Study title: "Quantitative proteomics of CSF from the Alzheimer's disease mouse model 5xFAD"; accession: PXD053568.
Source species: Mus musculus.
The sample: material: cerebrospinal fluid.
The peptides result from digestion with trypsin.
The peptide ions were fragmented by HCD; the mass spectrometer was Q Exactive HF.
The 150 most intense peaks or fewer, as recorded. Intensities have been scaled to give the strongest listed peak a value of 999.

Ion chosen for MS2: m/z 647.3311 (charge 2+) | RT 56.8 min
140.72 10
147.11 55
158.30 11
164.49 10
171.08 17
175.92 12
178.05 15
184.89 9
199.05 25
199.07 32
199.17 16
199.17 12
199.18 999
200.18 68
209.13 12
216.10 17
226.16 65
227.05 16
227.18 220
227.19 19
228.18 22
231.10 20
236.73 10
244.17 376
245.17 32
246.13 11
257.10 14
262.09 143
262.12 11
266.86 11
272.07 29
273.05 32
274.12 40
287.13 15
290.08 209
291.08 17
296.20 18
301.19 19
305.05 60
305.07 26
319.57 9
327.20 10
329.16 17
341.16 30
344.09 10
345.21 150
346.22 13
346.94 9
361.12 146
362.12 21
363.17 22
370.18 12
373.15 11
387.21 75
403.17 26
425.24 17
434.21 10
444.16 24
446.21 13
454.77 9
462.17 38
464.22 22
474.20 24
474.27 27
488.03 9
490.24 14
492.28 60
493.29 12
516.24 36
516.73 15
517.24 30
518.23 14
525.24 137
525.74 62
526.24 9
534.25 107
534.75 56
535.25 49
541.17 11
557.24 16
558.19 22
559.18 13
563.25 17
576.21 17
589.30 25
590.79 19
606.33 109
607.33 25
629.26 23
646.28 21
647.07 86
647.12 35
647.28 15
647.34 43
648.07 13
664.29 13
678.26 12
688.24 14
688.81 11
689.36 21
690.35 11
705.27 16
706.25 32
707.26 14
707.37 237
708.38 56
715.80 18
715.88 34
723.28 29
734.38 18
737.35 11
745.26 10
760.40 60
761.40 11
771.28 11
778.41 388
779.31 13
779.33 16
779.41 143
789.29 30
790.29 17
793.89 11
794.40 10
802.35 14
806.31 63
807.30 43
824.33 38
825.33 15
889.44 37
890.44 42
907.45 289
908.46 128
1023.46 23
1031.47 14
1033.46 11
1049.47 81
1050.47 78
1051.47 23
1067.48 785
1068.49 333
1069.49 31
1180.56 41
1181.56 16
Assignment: LIC(+57.02)EATNFTPK (0.90)
PTMs: carbamidomethylation on C3; Formula: C57H92N14O18S; Monoisotopic mass: 1292.6435 Da; Precursor error: +3.2 ppm; Share of listed intensity explained: 78%; Stretches of unproven order: none
Peak annotations:
ion	m/z
y1 +K	147.11
y2 +P	244.17
y3 +T	345.21
y4 +F	492.28
y5 +N	606.33
y6 +T	707.37
y7 +A	778.41
y8 +E	907.45
y9 +C(+57.02)	1067.48
y9 2+	534.25
y10 +I	1180.56
y10 2+	590.79
b2 +LI	227.18
b3 +C(+57.02)	387.21
y2-H2O	226.16
y3-H2O	327.20
y4-H2O	474.27
y5-NH3	589.30
y6-H2O	689.36
y6-NH3	690.35
y7-H2O	760.40
y8-H2O	889.44
y9-H2O	1049.47
y9-H2O 2+	525.24
b9-NH3	1033.46
a2	199.18
int. TN	216.10
int. IC(+57.02)-CO	246.13
int. C(+57.02)E-CO	262.09
int. NF	262.12
int. C(+57.02)E-H2O	272.07
int. IC(+57.02)	274.12
int. ATN	287.13
int. C(+57.02)E	290.08
int. C(+57.02)EA	361.12
int. TNF	363.17
int. IC(+57.02)E	403.17
int. ATNF	434.21
int. C(+57.02)EAT	462.17
int. TNFT	464.22
int. IC(+57.02)EA	474.20
a2 13C	200.18
b2 13C	228.18
y2 13C	245.17
int. C(+57.02)E 13C	291.08
y3 13C	346.22
int. C(+57.02)EA 13C	362.12
y4 13C	493.29
y9-H2O 2+ 13C	525.74
y9-H2O 2+ 13C2	526.24
y9 2+ 13C	534.75
y9 2+ 13C2	535.25
y5 13C	607.33
y6 13C	708.38
y7-H2O 13C	761.40
y7 13C	779.41
y8 13C	908.46
y9 13C	1068.49
y9 13C2	1069.49
y10 13C	1181.56